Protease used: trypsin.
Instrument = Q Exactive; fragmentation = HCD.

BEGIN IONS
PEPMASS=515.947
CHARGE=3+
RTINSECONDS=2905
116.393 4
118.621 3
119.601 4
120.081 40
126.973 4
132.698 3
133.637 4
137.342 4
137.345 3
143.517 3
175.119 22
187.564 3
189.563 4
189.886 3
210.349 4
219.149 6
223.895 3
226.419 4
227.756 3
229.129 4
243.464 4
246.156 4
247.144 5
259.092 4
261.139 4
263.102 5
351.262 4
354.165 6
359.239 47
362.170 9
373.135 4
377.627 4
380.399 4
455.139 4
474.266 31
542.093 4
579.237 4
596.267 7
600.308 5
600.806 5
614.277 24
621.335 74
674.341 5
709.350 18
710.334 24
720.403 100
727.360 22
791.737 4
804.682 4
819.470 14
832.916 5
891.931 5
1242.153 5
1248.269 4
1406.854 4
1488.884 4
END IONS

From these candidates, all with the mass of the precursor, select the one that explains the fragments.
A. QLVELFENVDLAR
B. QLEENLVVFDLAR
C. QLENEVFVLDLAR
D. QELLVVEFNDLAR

B - QLEENLVVFDLAR. The b and y ions that match come to 4 for A, 9 for B, 5 for C and 4 for D.

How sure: very high
Fragment annotation: {"y1": 175.119, "y2": 246.156, "y3": 359.239, "y4": 474.266, "y5": 621.335, "y6": 720.403, "y7": 819.470, "b5": 614.277, "b6": 727.360, "y2-NH3": 229.129, "b3-NH3": 354.165, "b5-H2O": 596.267, "b6-H2O": 709.350, "b6-NH3": 710.334, "internal VF-CO": 219.149, "internal VF": 247.144, "internal EE": 259.092, "internal FD": 263.102, "internal VFD": 362.170, "internal EEN": 373.135, "imm(F)": 120.081}